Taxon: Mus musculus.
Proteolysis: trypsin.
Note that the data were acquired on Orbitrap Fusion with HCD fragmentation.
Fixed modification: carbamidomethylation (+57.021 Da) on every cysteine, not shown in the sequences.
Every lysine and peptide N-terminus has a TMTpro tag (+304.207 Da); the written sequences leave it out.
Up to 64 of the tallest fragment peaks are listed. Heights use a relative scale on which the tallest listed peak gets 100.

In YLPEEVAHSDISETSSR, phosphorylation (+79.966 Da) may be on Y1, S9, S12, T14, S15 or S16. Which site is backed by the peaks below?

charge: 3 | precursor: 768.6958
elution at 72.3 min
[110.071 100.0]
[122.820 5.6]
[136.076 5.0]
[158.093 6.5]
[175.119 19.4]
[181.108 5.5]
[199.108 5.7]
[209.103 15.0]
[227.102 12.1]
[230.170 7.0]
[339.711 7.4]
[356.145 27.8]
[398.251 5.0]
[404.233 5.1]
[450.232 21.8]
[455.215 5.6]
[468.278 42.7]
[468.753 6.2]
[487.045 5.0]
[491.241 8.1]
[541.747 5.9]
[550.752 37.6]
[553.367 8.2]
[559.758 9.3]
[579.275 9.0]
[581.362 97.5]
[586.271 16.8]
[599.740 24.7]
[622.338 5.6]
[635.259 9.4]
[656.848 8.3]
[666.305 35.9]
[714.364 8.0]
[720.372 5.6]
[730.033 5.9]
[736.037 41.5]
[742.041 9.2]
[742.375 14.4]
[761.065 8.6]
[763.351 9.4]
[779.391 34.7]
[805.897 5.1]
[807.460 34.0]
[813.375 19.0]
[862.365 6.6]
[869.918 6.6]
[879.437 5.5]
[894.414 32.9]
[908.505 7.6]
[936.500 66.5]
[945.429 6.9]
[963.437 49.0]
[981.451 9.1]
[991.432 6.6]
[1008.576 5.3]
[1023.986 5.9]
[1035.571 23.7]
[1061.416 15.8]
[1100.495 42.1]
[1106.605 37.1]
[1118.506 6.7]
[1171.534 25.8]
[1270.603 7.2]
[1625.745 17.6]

Localized to S9: YLPEEVAHS(ph)DISETSSR. The fragment evidence, y6 at 666.305, y7 at 779.391 and y8 at 894.414, agrees with S9 but not with S12. On the basis of y6 at 666.305, y7 at 779.391 and y8 at 894.414, the site that fits is S9, not T14. Ion evidence (y6 at 666.305, y7 at 779.391 and y8 at 894.414) fits S9, not S15.

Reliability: 99%
Peak identities:
110.07 Imm-H
136.08 Imm-Y
158.09 y1-NH3
175.12 y1
181.11 internal AH-CO
199.11 internal PE-CO
209.10 internal AH
227.10 internal PE
356.15 internal PEE
450.23 y4
455.22 internal PEEV
468.28 b1
550.75 y10-H3PO4^2
553.37 a2
579.28 y5
581.36 b2
586.27 y11-H3PO4^2
599.74 y10^2
622.34 b8^2
635.26 y11^2
656.85 b9-H3PO4^2
666.31 y6
714.36 b10-H3PO4^2
736.04 prec-H3PO4^3
763.35 b10^2
779.39 y7
807.46 b4
813.38 y15-H3PO4^2
862.37 y15^2
869.92 y16-H3PO4^2
894.41 y8
908.51 a5
936.50 b5
963.44 y9-H3PO4
1035.57 b6
1061.42 y9
1100.50 y10-H3PO4
1106.61 b7
1171.53 y11-H3PO4
1270.60 y12-H3PO4
1625.75 y15-H3PO4